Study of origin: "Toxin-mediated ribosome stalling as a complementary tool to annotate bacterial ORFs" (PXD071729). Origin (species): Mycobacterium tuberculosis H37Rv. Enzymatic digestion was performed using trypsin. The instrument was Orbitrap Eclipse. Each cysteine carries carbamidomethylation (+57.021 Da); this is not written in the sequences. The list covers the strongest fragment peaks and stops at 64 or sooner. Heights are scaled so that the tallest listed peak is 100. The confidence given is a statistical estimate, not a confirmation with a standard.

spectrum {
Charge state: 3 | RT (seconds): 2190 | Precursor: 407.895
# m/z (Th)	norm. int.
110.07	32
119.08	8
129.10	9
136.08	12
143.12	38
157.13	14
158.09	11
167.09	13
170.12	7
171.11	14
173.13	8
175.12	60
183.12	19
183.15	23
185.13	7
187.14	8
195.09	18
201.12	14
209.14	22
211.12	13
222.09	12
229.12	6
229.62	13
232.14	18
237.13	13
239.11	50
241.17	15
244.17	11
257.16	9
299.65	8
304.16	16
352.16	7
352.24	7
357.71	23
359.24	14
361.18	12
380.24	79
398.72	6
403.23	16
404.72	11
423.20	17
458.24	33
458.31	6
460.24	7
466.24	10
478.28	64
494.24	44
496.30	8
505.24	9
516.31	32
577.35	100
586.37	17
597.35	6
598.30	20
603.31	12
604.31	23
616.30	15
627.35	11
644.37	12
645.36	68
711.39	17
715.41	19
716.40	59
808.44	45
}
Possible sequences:
  LATQPNTHALR, 0.99
Modifications: none
Theoretical neutral mass: 1220.6626 Da
Explained intensity: 17%
Species: Mycobacterium tuberculosis
Order taken from the database: L1-A2, T3-Q4, A9-L10
Ion assignments: [(175.12, "y1"), (808.44, "y7"), (110.07, "immonium H"), (711.39, "y6"), (157.13, "a2"), (359.24, "y3"), (404.72, "y7²⁺"), (158.09, "y1-NH3"), (496.30, "y4"), (460.24, "y8-NH3²⁺"), (185.13, "b2"), (597.35, "y5")]
Probably co-isolated: HVDAAIGTPEGR (3+, m/z 408.21): y2 232.14, b2 237.13, b3 352.16, y3 361.18, b4 423.20, y4 458.24, b5 494.24, y6 616.30